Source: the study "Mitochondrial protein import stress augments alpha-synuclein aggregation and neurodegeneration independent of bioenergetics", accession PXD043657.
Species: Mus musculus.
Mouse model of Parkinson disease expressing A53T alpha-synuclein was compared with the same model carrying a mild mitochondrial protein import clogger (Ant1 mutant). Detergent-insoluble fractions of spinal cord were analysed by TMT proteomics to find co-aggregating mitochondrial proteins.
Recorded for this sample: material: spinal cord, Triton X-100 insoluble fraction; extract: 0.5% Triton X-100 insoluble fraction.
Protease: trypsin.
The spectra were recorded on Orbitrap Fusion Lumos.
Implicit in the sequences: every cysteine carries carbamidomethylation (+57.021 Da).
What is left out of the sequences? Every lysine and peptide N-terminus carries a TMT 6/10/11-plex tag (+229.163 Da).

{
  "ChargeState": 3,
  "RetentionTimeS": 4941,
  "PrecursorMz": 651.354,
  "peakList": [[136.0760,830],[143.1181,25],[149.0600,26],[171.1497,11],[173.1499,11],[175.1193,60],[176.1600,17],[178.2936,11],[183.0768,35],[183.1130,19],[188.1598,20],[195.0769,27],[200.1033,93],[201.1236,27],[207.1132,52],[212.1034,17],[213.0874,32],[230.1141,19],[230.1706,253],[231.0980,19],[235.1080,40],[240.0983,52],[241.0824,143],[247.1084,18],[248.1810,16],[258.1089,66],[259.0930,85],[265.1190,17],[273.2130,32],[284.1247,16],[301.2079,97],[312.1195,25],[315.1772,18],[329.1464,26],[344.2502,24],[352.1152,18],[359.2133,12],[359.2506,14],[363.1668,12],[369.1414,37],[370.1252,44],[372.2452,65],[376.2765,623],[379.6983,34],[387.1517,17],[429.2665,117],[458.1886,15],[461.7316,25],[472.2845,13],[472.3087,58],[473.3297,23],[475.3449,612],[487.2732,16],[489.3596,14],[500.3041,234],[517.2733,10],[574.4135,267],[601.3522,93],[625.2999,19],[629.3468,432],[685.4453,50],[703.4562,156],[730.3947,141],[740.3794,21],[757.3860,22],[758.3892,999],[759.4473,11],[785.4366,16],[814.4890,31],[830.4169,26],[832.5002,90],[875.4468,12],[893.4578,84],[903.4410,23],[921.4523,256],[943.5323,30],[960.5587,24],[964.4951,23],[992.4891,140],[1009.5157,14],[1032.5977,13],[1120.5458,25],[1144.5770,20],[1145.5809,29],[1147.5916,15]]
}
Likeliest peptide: AAGAEEYAQQ(deam)EVVK
P(correct): 99%
Competing matches: none
Chemical formula: C80[13C]8H140N18[15N]2O29; Calculated monoisotopic mass: 1951.0304 Da; Explained intensity: 88%; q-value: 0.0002; From protein: 2',3'-cyclic-nucleotide 3'-phosphodiesterase (Cnp, P16330); Location: 261-274; Protein's organism: Mus musculus; Order not shown by the fragments: none
What each peak is: 376.28 is y1, 475.34 is y2, 574.41 is y3, 703.46 is y4, 832.50 is y5, 960.56 is y6, 301.21 is b1, 372.25 is b2, 429.27 is b3, 500.30 is b4, 629.35 is b5, 758.39 is b6, 921.45 is b7, 992.49 is b8, 1120.55 is b9, 359.25 is y1-NH3, 685.45 is y4-H2O, 814.49 is y5-H2O, 943.53 is y6-NH3, 740.38 is b6-H2O, 903.44 is b7-H2O, 273.21 is a1, 344.25 is a2, 472.31 is a4, 601.35 is a5, 730.39 is a6, 893.46 is a7, 964.50 is a8, 200.10 is int AQ, 207.11 is int YA-CO, 230.11 is int QQ(deam)-CO, 231.10 is int EE-CO, 235.11 is int YA, 241.08 is int EE-H2O, 258.11 is int QQ(deam), 259.09 is int EE, 329.15 is int AQQ(deam), 363.17 is int YAQ, 369.14 is int QQ(deam)E-H2O, 387.15 is int QQ(deam)E, 458.19 is int AQQ(deam)E, 136.08 is imm. Y, 230.17 is intact tag